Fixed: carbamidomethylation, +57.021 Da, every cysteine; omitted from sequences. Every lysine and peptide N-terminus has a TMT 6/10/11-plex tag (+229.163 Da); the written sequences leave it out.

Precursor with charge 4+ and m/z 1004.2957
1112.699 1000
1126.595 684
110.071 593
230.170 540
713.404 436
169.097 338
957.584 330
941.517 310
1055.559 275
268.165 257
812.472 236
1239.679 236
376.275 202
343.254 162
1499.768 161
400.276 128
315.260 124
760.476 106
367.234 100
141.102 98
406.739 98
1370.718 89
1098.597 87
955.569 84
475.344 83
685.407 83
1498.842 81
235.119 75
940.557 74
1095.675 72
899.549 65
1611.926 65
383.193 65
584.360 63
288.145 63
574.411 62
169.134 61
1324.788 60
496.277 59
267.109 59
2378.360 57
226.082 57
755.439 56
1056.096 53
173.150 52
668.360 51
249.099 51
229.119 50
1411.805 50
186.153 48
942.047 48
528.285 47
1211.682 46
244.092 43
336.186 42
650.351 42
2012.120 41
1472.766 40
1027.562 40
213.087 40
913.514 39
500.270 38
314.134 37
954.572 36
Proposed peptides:
  IGPSEVENALMEHPAVVETAVISSPDPVRGEVVK (prob. 0.99)
Mods: only the fixed ones
Elemental formula: C171[13C]8H295N43[15N]2O56S
Calculated monoisotopic mass: 4013.1549 Da
Error: -0.3 ppm
Matched intensity: 86%
Cleavages seen: 24 of 33
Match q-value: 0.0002
Protein's organism: Homo sapiens
Neutral mass: 4013.154 Da
Marked peaks: 376.28 y1; 475.34 y2; 574.41 y3; 760.48 y5; 1112.70 y8; 1324.79 y10; 1411.81 y11; 1498.84 y12; 1611.93 y13; 942.05 y16^2; 2012.12 y17; 1056.10 y18^2; 2378.36 y21; 343.25 b1; 400.28 b2; 584.36 b4; 713.40 b5; 812.47 b6; 941.52 b7; 1055.56 b8; 1126.60 b9; 1239.68 b10; 1370.72 b11; 1499.77 b12; 899.55 y6-NH3; 1095.68 y8-NH3; 315.26 a1; 685.41 a5; 913.51 a7; 1027.56 a8; 1098.60 a9; 1211.68 a10; 141.10 PA-CO internal; 169.10 PA internal; 213.09 PD internal; 226.08 EN-H2O internal; 229.12 EV internal; 235.12 HP internal; 244.09 EN internal; 249.10 EH-H2O internal; 267.11 EH internal; 268.17 PAV internal; 314.13 PSE internal; 367.23 PAVV internal; 496.28 PAVVE internal; 110.07 H immonium; 230.17 intact tag

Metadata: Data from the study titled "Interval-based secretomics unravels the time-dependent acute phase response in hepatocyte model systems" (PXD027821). Sample origin: Homo sapiens. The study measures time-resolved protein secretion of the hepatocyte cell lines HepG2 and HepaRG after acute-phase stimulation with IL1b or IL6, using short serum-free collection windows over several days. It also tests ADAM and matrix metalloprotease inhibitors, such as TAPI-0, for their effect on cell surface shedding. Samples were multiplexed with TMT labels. Protein digestion was performed with trypsin. Acquired on Q Exactive.